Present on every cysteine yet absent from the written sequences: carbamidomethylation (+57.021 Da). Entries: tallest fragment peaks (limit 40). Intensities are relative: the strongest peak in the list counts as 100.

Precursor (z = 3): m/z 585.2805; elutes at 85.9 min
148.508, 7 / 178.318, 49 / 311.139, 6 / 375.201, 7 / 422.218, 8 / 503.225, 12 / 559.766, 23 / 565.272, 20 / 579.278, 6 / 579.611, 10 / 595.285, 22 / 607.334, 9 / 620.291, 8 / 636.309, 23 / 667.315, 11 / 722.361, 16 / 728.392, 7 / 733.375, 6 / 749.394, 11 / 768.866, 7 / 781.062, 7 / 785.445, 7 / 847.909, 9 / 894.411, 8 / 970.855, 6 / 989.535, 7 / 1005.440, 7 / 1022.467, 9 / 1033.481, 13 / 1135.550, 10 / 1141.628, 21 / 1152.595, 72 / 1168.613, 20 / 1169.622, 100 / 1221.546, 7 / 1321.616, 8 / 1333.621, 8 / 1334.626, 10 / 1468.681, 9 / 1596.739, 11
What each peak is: 565.272 y5, 636.309 y6 +A, 749.394 y7 +L, 375.201 y7^2, 1221.546 y12, 620.291 z6, 733.375 z7 +L, 1033.481 z10 +DGQ, 1333.621 z13 +KGD, 667.315 z13^2, 1005.440 b9, 503.225 b9^2, 559.766 b10^2 +L, 595.285 b11^2 +A, 422.218 c3 +AFW, 607.334 c5 +KG, 722.361 c6 +D, 894.411 c8 +DG, 1022.467 c9 +Q, 1135.550 c10 +L, 1321.616 c12 +AD, 1468.681 c13 +F, 1596.739 c15 +AG, 1334.626 z13+H, 579.278 prec-H2O^3, 579.611 prec-H2O^3 M+1
Candidate: AFWKGDDGQLADFAGR, 99%
Mods: none
Elemental formula: C79H112N22O24
Calculated mass: 1752.8220 Da
Error: -1.3 ppm
Cleavages seen: 11 of 15
Observed mass: 1752.820 Da
Residues the ladder does not order: A1-W3, D7-G8, A14-G15

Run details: Recorded for this sample: organism: Homo sapiens; method: Orbitrap Fusion Lumos, trypsin digest, EThcD. Protease used: trypsin. The spectra were recorded with EThcD fragmentation.